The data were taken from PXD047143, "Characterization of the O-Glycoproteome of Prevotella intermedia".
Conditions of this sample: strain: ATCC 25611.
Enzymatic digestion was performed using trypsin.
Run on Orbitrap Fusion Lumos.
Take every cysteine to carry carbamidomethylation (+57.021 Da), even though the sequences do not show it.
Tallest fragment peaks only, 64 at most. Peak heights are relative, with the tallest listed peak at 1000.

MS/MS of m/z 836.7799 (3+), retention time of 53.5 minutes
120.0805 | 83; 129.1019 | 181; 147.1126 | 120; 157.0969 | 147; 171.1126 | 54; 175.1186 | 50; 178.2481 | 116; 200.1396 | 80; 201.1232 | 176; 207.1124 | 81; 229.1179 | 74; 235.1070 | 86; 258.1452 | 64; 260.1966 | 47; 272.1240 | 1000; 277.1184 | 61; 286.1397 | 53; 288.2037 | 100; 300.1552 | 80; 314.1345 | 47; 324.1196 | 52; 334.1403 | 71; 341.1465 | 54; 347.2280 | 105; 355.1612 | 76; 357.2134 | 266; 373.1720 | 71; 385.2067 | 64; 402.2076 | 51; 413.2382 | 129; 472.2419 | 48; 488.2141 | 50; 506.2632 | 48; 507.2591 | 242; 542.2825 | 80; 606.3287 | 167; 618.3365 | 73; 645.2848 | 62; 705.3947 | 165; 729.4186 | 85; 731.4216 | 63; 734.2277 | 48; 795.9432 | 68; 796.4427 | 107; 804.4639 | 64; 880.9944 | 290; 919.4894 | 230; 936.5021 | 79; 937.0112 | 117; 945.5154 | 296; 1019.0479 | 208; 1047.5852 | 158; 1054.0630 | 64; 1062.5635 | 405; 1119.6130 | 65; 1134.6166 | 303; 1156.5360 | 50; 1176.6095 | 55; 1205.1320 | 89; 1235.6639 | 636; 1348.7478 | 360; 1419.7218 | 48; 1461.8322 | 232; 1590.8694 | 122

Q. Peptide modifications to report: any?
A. Negative.

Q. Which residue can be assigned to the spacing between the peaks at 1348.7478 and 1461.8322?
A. A residue mass of 113.0841, that of leucine or isoleucine (L/I), matches the observed gap of 113.0844.

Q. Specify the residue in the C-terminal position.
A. Lysine [K].

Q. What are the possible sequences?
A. VGDLSFEGLELITSKDVVVCSIK
Match confidence: high, 99%

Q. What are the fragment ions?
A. 120.0805 [F immonium] | 129.1019 [a(2)] | 147.1126 [y(1)] | 157.0969 [b(2)] | 171.1126 [int GL] | 201.1232 [int LS] | 207.1124 [int SF-28] | 229.1179 [int DL] | 235.1070 [int SF] | 260.1966 [y(2)] | 272.1240 [b(3)] | 277.1184 [int FE] | 286.1397 [int GDL] | 300.1552 [int EGL] | 334.1403 [int FEG] | 347.2280 [y(3)] | 357.2134 [a(4)] | 373.1720 [int GDLS] | 385.2067 [b(4)] | 413.2382 [int GLEL] | 472.2419 [b(5)] | 507.2591 [y(4)] | 606.3287 [y(5)] | 618.3365 [y(11)(2+)] | 705.3947 [y(6)] | 731.4216 [y(13)(2+)] | 795.9432 [y(14)(2+)] | 796.4427 [y(14)(2+) M+1] | 804.4639 [y(7)] | 880.9944 [y(16)(2+)] | 919.4894 [y(8)] | 936.5021 [y(17)-18(2+)] | 937.0112 [y(17)-18(2+) M+1] | 945.5154 [y(17)(2+)] | 1019.0479 [y(18)(2+)] | 1047.5852 [y(9)] | 1062.5635 [y(19)(2+)] | 1134.6166 [y(10)] | 1176.6095 [y(21)(2+)] | 1205.1320 [y(22)(2+)] | 1235.6639 [y(11)] | 1348.7478 [y(12)] | 1461.8322 [y(13)] | 1590.8694 [y(14)]